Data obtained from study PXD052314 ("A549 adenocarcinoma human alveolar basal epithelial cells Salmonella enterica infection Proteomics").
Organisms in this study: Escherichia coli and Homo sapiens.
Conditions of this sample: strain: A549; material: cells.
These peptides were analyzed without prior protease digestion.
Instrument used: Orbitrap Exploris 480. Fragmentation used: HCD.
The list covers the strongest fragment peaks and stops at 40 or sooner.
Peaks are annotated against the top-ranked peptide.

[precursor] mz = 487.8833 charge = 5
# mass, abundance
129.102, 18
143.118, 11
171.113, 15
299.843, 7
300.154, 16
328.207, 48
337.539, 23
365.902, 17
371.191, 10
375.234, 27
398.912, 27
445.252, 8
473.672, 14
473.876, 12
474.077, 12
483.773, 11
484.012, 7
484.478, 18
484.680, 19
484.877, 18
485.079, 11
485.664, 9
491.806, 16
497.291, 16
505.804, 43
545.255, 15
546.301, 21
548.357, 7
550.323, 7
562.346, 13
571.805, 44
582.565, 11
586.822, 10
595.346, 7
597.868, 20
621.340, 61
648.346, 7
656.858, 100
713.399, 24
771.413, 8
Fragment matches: 143.12 is internal AV-CO | 171.11 is internal AV | 299.84 is b7+++ | 337.54 is b8+++ | 375.23 is b9+++ | 398.91 is b10+++ | 445.25 is y4 | 484.48 is parent-NH3^5 | 484.68 is parent-NH3^5 13C | 484.88 is parent-NH3^5 13C2 | 485.08 is parent-NH3^5 13C3 | 497.29 is b8-NH3++ | 505.80 is b8++ | 546.30 is y5 | 562.35 is b9++ | 571.81 is y10++ | 597.87 is b10++ | 621.34 is y11++ | 648.35 is y12-NH3++ | 656.86 is y12++ | 713.40 is y13++ | 771.41 is y7
Suggested sequence: RYRPRAPIIAVTRNPQTARQA - 0.90
Modified residues: none | Formula: C105H179N39O28 | Explained intensity: 69% | Protein: Pyruvate kinase PKM (PKM, P14618) | Species: Homo sapiens | Measured neutral mass: 2434.380 Da | Order not fixed by the main ion series: R1-P7, T12-N14, P15-Q16, A18-A21